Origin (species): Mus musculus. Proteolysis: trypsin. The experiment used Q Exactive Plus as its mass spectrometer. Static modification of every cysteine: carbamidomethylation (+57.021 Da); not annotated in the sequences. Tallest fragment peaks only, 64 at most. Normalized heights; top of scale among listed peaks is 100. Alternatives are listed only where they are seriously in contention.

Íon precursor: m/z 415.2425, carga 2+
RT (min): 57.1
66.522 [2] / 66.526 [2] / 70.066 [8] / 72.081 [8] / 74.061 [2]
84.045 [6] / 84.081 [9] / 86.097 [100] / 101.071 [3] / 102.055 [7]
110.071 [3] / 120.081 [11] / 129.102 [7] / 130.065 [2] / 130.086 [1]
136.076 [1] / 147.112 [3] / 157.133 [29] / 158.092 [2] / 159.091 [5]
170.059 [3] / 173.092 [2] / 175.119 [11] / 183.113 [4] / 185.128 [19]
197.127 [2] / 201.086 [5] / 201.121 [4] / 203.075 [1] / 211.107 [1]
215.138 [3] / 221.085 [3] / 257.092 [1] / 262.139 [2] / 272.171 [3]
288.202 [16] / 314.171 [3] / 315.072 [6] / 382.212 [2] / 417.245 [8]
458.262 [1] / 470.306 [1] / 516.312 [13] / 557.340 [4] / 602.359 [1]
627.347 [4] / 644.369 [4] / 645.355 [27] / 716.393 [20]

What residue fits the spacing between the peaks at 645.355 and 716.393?
The interval measures 71.038 and matches alanine (A), residue mass 71.037.

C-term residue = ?
Arginine, R.

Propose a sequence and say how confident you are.
LAEVELR (prob. 99%)

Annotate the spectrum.
86.10 L/I immonium, 157.13 a2, 645.36 y5, 716.39 y6, 185.13 b2, 288.20 y2, 516.31 y4, 175.12 y1, 72.08 V immonium, 417.25 y3, 102.06 E immonium, 84.05 E-H2O immonium, 201.09 int AE, 627.35 y5-H2O, 314.17 b3, 158.09 y1-NH3, 173.09 int AE-CO

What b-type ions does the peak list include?
b2 and b3.